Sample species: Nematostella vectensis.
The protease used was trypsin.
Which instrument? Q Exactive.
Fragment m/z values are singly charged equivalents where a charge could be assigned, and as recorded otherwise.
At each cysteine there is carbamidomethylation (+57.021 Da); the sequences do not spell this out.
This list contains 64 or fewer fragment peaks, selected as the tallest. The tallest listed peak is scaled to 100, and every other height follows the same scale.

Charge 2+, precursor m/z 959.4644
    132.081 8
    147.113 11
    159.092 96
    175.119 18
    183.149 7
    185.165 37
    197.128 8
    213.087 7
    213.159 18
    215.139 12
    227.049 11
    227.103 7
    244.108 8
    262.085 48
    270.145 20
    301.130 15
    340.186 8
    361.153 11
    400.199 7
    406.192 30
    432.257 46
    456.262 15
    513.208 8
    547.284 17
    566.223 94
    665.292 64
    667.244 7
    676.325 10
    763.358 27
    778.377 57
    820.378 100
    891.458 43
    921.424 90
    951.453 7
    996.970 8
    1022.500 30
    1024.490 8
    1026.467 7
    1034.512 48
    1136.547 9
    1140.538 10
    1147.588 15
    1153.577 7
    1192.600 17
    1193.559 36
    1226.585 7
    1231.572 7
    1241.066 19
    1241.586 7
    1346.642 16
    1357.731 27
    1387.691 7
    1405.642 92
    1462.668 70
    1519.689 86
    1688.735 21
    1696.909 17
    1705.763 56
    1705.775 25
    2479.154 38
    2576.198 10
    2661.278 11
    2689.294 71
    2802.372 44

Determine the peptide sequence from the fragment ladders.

The precursor at m/z 959.4644, charge 2+, has a neutral mass of 1916.914 Da.

y series read C-terminus first; origin at water plus a proton (19.018):
y1 147.113: +128.095 = K
y? 406.192: +259.079 = an open gap
y? 566.223: +160.031 = C(+57.02)
y? 665.292: +99.069 = V
y? 778.377: +113.085 = L/I
y? 891.458: +113.081 = L/I
y? 1022.500: +131.042 = M
y? 1136.547: +114.047 = N
y? 1193.559: +57.012 = G
y? 1405.642: +212.083 = a gap, perhaps D + P
y? 1462.668: +57.026 = G
y? 1519.689: +57.021 = G
y? 1705.763: +186.074 = W
The last y ion falls 212.16 short of MH+, which corresponds to a gap, perhaps L/I + V

b series, N-terminal residue first, counted from a proton (1.007):
b2 213.159: +212.152 = a gap, perhaps L/I + V
b4 456.262: +243.103 = a gap, perhaps D + K, or D + Q, or E + N, or G + W
b? 1140.538: +684.276 = an open gap

These singly charged ions give only part of the sequence: [gap 212.152]WGG[gap 212.083]GNMLLVC[gap 259.079]K. Any L could be I.

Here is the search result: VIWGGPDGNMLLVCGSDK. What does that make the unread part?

212.152: VI, 212.152 by calculation
212.083: PD, 212.080 by calculation
259.079: GSD, 259.080 by calculation
The peptide's calculated mass is 1916.912 Da.

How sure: 99%
Peak identities:
immonium W	159.092
y_5	566.223
y_13	1405.642
y_15	1519.689
y_14	1462.668
y_6	665.292
y_7	778.377
y_16	1705.763
y_8	891.458
a_2	185.165
y_11	1193.559
y_4	406.192
y_9	1022.500
y_16-NH3	1688.735
b_2	213.159
WGG internal	301.130
b_4	456.262
y_1	147.113
b_11	1140.538
y_10	1136.547
WG internal	244.108
PD internal	213.087